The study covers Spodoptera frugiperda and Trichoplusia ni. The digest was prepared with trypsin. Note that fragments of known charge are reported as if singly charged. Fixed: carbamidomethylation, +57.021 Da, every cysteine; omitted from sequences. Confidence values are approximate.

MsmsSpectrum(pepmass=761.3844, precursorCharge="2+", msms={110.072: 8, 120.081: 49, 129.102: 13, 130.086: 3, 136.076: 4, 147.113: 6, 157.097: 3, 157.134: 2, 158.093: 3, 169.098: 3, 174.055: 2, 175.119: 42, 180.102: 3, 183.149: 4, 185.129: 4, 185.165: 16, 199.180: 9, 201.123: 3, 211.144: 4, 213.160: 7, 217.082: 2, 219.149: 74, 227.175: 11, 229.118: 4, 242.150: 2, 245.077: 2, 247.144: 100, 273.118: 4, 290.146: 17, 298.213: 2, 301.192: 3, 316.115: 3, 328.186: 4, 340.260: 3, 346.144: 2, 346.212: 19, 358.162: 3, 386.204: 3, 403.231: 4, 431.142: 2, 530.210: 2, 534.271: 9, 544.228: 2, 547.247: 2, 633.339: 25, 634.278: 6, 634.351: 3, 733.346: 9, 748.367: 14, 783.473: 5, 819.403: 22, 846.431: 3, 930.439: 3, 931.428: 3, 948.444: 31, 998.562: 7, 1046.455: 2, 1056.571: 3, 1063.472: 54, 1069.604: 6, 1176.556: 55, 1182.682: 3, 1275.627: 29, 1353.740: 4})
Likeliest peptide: VFVLDEADVMIDR
Certainty: almost certain, 99%
PTMs: none | Formula: C67H108N16O22S | Calculated mass: 1520.7545 Da | Bonds covered: 11 of 12 | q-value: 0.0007 | Order taken from the database: V1-F2
Fragment ions:
120.081  immonium F
158.093  y1-NH3
175.119  y1
185.165  VL-CO internal
201.123  LD-CO internal
213.160  VL internal
217.082  DE-CO internal
219.149  a2
229.118  LD internal
245.077  DE internal
247.144  b2
273.118  y2-NH3
290.146  y2
316.115  DEA internal
328.186  VLD internal
346.144  DVM internal
346.212  b3
358.162  LDE internal
386.204  y3-NH3
403.231  y3
431.142  DEAD internal
534.271  y4
633.339  y5
748.367  y6
819.403  y7
930.439  y8-H2O
931.428  y8-NH3
948.444  y8
1046.455  y9-NH3
1063.472  y9
1176.556  y10
1275.627  y11